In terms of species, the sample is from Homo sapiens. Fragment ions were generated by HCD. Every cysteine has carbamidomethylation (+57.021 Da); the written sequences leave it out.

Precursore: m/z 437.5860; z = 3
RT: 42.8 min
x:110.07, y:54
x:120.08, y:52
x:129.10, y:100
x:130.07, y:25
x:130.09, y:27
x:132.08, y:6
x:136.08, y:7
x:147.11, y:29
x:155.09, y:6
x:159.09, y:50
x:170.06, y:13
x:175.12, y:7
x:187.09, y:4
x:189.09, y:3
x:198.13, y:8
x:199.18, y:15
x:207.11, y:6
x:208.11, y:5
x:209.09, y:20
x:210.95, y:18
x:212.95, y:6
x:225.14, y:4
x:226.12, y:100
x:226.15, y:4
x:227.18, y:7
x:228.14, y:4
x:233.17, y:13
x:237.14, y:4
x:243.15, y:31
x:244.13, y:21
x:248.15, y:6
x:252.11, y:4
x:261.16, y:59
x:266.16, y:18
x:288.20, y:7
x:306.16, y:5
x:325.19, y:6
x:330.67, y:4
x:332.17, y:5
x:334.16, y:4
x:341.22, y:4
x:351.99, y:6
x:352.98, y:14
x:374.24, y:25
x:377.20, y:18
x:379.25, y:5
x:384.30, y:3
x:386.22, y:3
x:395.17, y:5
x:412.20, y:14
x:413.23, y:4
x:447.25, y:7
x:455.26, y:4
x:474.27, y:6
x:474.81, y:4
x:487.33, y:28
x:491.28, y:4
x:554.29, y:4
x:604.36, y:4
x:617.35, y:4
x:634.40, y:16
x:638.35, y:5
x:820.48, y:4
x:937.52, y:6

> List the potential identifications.
#1 HKPQWFLINK, firm, 99%

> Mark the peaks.
y1-18 (129.10), PQ internal (226.12), y2 (261.16), imm. H (110.07), imm. F (120.08), imm. W (159.09), y2-18 (243.15), y1 (147.11), y4 (487.33), y1-17 (130.09), y3 (374.24), y2-17 (244.13), b2 (266.16), y5 (634.40), LI-28 internal (199.18), PQW internal (412.20), PQ-28 internal (198.13), WFL internal (447.25), LI internal (227.18), b2-18 (248.15), b7 (937.52), LIN internal (341.22), y6 (820.48), b4 (491.28), WF internal (334.16), IN internal (228.14), b5-17^2+ (330.67), b4-18^2+ (237.14)

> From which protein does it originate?
Cell cycle checkpoint protein RAD17 (RAD17, O75943), residues 525 to 534.

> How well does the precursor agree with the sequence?
The calculated value is m/z 437.5838, and the resulting error is +5.1 ppm.

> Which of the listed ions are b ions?
b2, b4 and b7.

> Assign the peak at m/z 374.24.
Peak at m/z 374.24, assigned y3: the last 3 residues (INK), charge 1+.